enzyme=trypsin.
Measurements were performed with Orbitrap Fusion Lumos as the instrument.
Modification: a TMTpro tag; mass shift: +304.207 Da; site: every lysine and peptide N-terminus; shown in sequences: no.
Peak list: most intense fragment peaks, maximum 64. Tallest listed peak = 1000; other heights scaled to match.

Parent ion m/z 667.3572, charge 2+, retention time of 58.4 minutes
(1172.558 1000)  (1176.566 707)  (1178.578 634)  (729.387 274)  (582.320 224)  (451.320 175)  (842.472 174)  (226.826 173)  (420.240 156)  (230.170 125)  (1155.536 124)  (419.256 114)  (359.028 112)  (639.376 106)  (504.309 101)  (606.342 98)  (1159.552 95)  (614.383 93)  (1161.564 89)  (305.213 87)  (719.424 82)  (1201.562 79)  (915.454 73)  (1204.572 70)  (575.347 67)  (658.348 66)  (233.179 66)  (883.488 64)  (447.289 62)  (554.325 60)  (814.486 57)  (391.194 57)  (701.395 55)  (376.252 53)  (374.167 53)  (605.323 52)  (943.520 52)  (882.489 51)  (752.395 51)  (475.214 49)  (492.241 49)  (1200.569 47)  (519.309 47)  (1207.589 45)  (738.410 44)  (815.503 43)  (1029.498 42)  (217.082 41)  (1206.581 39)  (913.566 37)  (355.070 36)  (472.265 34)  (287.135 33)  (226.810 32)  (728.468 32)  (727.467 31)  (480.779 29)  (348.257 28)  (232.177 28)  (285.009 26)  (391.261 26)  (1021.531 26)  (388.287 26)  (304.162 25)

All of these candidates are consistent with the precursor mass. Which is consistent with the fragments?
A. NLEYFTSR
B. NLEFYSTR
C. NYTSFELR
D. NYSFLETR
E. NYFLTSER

Select E (NYFLTSER).

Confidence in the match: 0.99
Marked peaks: y2 304.16, y3 391.19, y4 492.24, y5 605.32, y6 752.40, y7 915.45, b1 419.26, b2 582.32, b3 729.39, b4 842.47, b5 943.52, y2-17 287.14, y3-17 374.17, y4-17 475.21, a1 391.26, a2 554.33, a3 701.40, prec-18(2+) 658.35, cleaved tag 305.21